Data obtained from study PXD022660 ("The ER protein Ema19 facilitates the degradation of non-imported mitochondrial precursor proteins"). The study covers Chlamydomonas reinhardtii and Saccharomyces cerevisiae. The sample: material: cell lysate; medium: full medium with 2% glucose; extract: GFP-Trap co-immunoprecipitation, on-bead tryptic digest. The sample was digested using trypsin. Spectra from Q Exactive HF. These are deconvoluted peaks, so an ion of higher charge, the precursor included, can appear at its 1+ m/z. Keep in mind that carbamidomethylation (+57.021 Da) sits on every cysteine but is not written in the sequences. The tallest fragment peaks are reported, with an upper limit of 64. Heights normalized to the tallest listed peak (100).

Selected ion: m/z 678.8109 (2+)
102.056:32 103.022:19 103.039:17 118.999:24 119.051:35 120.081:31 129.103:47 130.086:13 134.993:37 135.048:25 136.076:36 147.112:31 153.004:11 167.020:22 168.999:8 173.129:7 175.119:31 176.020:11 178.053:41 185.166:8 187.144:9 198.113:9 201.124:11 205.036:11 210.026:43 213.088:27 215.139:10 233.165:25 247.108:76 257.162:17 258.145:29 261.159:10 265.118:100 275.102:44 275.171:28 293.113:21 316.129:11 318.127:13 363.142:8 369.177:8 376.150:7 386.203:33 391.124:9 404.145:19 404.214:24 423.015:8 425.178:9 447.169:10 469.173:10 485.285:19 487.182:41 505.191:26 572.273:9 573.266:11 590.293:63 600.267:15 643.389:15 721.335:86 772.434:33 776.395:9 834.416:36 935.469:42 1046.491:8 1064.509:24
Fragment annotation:
* 147.112 = y1
* 275.171 = y2
* 404.214 = y3
* 590.293 = y4
* 721.335 = y5
* 834.416 = y6
* 935.469 = y7
* 1064.509 = y8
* 293.113 = b2
* 129.103 = y1-H2O
* 130.086 = y1-NH3
* 257.162 = y2-H2O
* 258.145 = y2-NH3
* 386.203 = y3-H2O
* 573.266 = y4-NH3
* 1046.491 = y8-H2O
* 275.102 = b2-H2O
* 404.145 = b3-H2O
* 505.191 = b4-H2O
* 102.056 = a1
* 265.118 = a2
* 187.144 = int. TL-CO
* 215.139 = int. TL
* 316.129 = int. WE
* 318.127 = int. MW
* 447.169 = int. MWE
* 136.076 = Y immonium
Best match: EYETLMWEQK - 99%
Monoisotopic mass: 1355.6068 Da
Mass error: +0.4 ppm
Share of listed intensity explained: 53%
Bonds covered: 8 of 9
From protein: eIF-2-alpha kinase activator GCN1 (GCN1, P33892)
Position in protein: 766-775
Species: Saccharomyces cerevisiae
Residues the ladder does not order: E1-Y2